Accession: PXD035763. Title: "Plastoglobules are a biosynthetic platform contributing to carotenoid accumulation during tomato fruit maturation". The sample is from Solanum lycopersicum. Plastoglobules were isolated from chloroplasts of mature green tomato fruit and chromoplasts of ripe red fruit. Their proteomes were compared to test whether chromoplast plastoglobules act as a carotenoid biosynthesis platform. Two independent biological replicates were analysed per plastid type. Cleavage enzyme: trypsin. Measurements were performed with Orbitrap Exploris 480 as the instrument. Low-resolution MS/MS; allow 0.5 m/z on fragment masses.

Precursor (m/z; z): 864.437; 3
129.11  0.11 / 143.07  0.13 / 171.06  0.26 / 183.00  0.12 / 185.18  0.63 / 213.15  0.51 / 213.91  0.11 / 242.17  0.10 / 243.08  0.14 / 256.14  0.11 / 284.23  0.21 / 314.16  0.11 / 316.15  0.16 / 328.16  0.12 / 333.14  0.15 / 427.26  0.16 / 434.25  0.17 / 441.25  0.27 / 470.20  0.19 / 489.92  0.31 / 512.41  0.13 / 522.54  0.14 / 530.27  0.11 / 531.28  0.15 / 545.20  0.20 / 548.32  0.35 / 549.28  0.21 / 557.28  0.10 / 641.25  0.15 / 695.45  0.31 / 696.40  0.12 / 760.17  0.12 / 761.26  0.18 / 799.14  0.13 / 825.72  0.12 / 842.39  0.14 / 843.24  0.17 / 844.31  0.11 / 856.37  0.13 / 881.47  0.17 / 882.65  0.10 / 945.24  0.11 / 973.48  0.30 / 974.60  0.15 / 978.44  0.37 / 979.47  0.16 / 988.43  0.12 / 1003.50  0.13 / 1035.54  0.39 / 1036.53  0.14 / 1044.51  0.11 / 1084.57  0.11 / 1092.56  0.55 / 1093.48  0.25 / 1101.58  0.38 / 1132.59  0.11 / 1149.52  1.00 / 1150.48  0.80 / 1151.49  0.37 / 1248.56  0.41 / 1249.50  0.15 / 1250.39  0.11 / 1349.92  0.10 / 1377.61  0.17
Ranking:
#1 VILDVTSNMAGLEVGGGPWFNTWK	near certain, 99%
Mods: none; Chemical formula: C119H179N29O34S; Calculated monoisotopic mass: 2590.2890 Da; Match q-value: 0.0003; Protein match: Tocopherol cyclase (LOC101263925, A0A3Q7HS19); Location: 440-463; Protein's organism: Solanum lycopersicum; Measured neutral mass: 2590.289 Da; Order not fixed by the main ion series: V1-I2, L3-D4, V5-T6, S7-N8, W23-K24
Fragment assignments: 333.14: y2, 434.25: y3, 548.32: y4, 695.45: y5, 881.47: y6, 978.44: y7, 489.92: y7++, 1035.54: y8, 1092.56: y9, 1149.52: y10, 1248.56: y11, 1377.61: y12, 213.15: b2, 441.25: b4, 641.25: b6, 842.39: b8, 973.48: b9, 1044.51: b10, 1101.58: b11, 129.11: y1-H2O, 316.15: y2-NH3, 530.27: y4-H2O, 531.28: y4-NH3, 1084.57: b11-NH3, 185.18: a2, 696.40: y5 isotope, 882.65: y6 isotope, 974.60: b9 isotope, 979.47: y7 isotope, 1036.53: y8 isotope, 1093.48: y9 isotope, 1150.48: y10 isotope, 1249.50: y11 isotope